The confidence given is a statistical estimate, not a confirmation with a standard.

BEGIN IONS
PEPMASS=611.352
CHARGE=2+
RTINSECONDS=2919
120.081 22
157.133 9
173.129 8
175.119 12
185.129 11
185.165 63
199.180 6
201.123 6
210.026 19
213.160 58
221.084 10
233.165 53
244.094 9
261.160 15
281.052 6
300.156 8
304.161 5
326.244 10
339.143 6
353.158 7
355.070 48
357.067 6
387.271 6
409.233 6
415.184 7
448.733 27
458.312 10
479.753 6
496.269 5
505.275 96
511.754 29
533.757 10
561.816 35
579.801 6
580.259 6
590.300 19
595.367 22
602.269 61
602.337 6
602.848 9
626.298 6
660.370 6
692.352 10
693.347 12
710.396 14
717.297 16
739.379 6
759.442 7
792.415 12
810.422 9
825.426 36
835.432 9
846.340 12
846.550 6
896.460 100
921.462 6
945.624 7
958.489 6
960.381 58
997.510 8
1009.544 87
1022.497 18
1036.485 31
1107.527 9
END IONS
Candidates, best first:
1. VLIADDHAVLR | 0.99
Mods: none | Monoisotopic mass: 1220.6877 Da | Explained intensity: 50% | From protein: DNA-binding response regulator, LuxR family (cbdbA386, A0A916KLX5) | Location: 6-16
Matched peaks:
m/z 175.119: y1
m/z 387.271: y3
m/z 458.312: y4
m/z 595.367: y5
m/z 710.396: y6
m/z 825.426: y7
m/z 896.460: y8
m/z 448.733: y8^2
m/z 1009.544: y9
m/z 505.275: y9^2
m/z 561.816: y10^2
m/z 213.160: b2
m/z 326.244: b3
m/z 835.432: b8
m/z 496.269: y9-H2O^2
m/z 185.165: a2
m/z 157.133: int IA-CO
m/z 185.129: int IA
m/z 300.156: int IAD
m/z 415.184: int IADD
Likely interfering peptide: VTPDAINFM(ox)AK/2 at m/z 611.81, with b2 201.123, y5 626.298, y6 739.379, y7 810.422, y9 1022.497

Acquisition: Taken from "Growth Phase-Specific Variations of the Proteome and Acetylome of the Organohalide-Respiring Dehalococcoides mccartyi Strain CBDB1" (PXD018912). This one is from Dehalococcoides mccartyi CBDB1. Sample details: strain: CBDB1; material: cells; medium: carbonate-buffered synthetic medium with acetate, hydrogen and 1,2,3-trichlorobenzene. Digest: trypsin.